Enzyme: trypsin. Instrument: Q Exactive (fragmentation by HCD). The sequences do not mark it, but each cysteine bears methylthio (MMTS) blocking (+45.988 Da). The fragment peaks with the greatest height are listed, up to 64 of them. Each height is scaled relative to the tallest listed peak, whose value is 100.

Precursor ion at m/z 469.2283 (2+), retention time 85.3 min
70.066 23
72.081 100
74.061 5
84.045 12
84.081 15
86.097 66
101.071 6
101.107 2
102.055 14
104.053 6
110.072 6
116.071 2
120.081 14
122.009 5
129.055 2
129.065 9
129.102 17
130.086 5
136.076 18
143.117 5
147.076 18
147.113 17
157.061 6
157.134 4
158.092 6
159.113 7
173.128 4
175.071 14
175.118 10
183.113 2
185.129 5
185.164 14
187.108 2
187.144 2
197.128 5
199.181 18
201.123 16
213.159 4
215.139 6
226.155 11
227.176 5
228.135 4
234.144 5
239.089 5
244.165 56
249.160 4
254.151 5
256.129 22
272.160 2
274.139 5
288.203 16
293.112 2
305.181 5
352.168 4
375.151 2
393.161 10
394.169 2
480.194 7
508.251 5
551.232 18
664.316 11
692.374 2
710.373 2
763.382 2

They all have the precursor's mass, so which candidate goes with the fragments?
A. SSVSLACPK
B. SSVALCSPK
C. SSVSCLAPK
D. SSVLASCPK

(D)
Series b and y, matched ions: 7 for A, 7 for B, 6 for C and 9 for D.

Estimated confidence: 99%
Annotated peaks: 70.066 immonium P, 72.081 immonium V, 84.081 immonium K-NH3, 86.097 immonium L/I, 101.107 immonium K, 129.102 y1-H2O, 130.086 y1-NH3, 147.076 a2, 147.113 y1, 157.061 b2-H2O, 157.134 int. LA-CO, 159.113 int. SV-CO, 175.071 b2, 185.129 int. LA, 185.164 int. VL-CO, 187.108 int. SV, 213.159 int. VL, 226.155 y2-H2O, 244.165 y2, 254.151 int. LAS-H2O, 256.129 b3-H2O, 272.160 int. LAS, 274.139 b3, 375.151 y3-H2O, 393.161 y3, 480.194 y4, 551.232 y5, 664.316 y6, 763.382 y7